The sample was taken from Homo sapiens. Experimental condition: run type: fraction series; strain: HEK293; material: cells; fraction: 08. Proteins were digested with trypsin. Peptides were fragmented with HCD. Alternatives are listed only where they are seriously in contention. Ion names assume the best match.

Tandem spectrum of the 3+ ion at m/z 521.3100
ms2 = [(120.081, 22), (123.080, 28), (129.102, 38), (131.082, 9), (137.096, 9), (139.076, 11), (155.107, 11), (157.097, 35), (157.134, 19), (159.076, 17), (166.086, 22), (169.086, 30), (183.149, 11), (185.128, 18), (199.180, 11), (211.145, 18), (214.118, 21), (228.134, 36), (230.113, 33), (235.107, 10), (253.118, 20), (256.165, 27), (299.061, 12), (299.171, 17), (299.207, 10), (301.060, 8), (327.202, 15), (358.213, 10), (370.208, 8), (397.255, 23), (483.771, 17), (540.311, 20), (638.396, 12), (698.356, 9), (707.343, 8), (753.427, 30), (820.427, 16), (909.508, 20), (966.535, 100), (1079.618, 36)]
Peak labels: y3 = 397.255, y5 = 638.396, y6 = 753.427, y8 = 909.508, y9 = 966.535, y9^2 = 483.771, y10 = 1079.618, y10^2 = 540.311, b1 = 157.097, b2 = 228.134, b3 = 299.171, b4 = 370.208, a1 = 129.102, int(AI-CO) = 157.134, int(AI) = 185.128, int(AAA) = 214.118, int(AAI) = 256.165, int(AAAI) = 327.202
Match: [Carbamyl]-LAAAILGGVDQIHIK - 0.99
Molecular formula: C70H120N20O20
Theoretical neutral mass: 1560.8988 Da
Measured neutral mass: 1560.908 Da
Residues the ladder does not order: G8-V9, Q11-I12, H13-K15